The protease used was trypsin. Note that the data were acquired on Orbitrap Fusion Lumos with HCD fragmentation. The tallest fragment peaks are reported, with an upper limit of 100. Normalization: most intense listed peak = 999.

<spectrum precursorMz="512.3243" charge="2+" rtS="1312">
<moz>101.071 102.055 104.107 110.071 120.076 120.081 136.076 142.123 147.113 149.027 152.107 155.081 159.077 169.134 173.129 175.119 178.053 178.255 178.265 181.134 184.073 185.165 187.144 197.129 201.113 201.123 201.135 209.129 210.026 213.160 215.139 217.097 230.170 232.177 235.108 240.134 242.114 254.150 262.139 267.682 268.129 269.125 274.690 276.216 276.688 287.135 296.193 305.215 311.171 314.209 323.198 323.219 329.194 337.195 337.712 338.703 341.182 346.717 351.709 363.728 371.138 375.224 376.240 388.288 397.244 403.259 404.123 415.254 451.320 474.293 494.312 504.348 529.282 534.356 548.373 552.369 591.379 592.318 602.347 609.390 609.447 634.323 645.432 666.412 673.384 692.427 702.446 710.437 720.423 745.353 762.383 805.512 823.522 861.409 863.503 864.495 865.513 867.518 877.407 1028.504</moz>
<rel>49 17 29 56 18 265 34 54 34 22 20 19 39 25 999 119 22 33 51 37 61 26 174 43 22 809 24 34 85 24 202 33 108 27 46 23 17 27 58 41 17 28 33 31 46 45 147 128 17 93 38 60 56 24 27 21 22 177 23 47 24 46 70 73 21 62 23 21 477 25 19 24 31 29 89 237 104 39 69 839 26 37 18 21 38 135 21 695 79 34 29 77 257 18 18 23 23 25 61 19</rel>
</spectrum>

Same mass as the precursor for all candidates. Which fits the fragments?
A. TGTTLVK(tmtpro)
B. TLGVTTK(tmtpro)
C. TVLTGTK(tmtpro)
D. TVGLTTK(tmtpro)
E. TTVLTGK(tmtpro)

TVLTGTK(tmtpro), labeled C.

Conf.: very strong
Interpreted peaks:
159.077: int(TG)
173.129: a2
185.165: int(VL-CO)
187.144: int(LT-CO)
197.129: int(LT-H2O)
201.123: b2
213.160: int(VL)
215.139: int(LT)
296.193: b3-H2O
305.215: intact tag
314.209: b3
346.717: y4-H2O 2+
397.244: b4-H2O
403.259: y5-H2O 2+
415.254: b4
451.320: y1
534.356: y2-H2O
552.369: y2
591.379: y3-H2O
609.390: y3
692.427: y4-H2O
710.437: y4
805.512: y5-H2O
823.522: y5